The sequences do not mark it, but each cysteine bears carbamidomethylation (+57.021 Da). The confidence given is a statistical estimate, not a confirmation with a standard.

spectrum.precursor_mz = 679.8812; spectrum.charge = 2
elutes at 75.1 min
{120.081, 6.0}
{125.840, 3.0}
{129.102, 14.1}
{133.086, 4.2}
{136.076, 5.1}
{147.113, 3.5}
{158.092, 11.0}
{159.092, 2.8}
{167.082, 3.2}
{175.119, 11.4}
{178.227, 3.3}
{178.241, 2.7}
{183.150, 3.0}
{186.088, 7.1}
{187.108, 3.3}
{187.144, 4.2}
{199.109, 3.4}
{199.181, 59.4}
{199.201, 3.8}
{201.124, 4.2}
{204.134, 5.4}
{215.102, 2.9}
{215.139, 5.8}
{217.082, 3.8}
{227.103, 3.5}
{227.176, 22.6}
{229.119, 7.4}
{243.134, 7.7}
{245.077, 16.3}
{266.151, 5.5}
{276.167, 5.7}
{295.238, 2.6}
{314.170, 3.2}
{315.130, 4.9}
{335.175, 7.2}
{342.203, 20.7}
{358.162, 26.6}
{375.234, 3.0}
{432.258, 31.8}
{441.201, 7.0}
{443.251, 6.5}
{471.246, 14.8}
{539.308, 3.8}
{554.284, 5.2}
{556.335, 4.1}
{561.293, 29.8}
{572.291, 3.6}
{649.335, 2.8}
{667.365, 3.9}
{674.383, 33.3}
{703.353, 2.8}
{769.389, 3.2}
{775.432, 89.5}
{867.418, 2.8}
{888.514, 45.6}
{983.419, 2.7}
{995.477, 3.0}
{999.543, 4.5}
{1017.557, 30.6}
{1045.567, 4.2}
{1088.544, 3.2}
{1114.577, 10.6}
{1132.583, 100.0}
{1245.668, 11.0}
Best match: LLDELTLEGVTR 99%
Mods: none
Molecular formula: C59H103N15O21
Calculated mass: 1357.7453 Da
Precursor error: +1.9 ppm
Explained intensity: 80%
Bond coverage: 11 of 11
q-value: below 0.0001
Order not shown by the fragments: none
Assignments:
y1 175.12
y2 276.17
y3 375.23
y4 432.26
y5 561.29
y6 674.38
y7 775.43
y8 888.51
y9 1017.56
y10 1132.58
y11 1245.67
b2 227.18
b3 342.20
b4 471.25
y1-NH3 158.09
y9-H2O 999.54
y10-H2O 1114.58
b6-H2O 667.37
a2 199.18
a4 443.25
internal-LT-CO 187.14
internal-VT 201.12
internal-LT 215.14
internal-DE-CO 217.08
internal-LD 229.12
internal-EL 243.13
internal-DE 245.08
internal-LDE 358.16

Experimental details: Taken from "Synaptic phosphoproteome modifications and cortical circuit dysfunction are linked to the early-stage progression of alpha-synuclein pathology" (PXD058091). The sample was obtained from Mus musculus. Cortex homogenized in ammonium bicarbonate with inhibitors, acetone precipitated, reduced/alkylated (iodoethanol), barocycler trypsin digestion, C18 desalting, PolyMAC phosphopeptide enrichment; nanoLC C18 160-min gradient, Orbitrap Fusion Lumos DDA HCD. The sample: strain: C57; material: sensorimotor cortex homogenate; treatment: alpha-synuclein preformed fibrils; time: 3 months post-injection; extract: phosphopeptide enrichment (PolyMAC). The proteins had been digested by trypsin. Data were collected with HCD fragmentation on Orbitrap Fusion Lumos.